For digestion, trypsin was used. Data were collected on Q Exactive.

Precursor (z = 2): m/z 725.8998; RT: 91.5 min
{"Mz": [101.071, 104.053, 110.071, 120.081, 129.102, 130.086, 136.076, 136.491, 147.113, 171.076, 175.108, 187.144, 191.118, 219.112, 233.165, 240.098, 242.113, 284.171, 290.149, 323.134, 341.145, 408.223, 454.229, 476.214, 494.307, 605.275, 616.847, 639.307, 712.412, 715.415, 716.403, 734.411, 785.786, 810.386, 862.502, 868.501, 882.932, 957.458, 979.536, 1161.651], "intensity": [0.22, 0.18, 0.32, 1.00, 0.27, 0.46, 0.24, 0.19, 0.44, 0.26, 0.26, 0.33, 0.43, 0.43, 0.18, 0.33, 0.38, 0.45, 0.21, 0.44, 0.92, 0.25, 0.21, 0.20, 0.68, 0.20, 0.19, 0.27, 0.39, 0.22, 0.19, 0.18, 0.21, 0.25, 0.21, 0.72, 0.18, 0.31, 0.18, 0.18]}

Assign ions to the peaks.
147.113 -> y1; 734.411 -> y6; 862.502 -> y7; 1161.651 -> y10; 616.847 -> y11(2+); 219.112 -> b2; 290.149 -> b3; 476.214 -> b5; 129.102 -> y1-18; 130.086 -> y1-17; 716.403 -> y6-18; 191.118 -> a2; 104.053 -> Imm-M; 120.081 -> Imm-F

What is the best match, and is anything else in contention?
FAADAIKLETMIK
How sure: 0.99

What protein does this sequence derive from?
Transaldolase (TALDO1, A0A671TRA6), residues 316 to 328.

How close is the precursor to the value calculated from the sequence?
Calculation gives m/z 725.9023, hence an error of -3.5 ppm.

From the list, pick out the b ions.
b2, b3 and b5.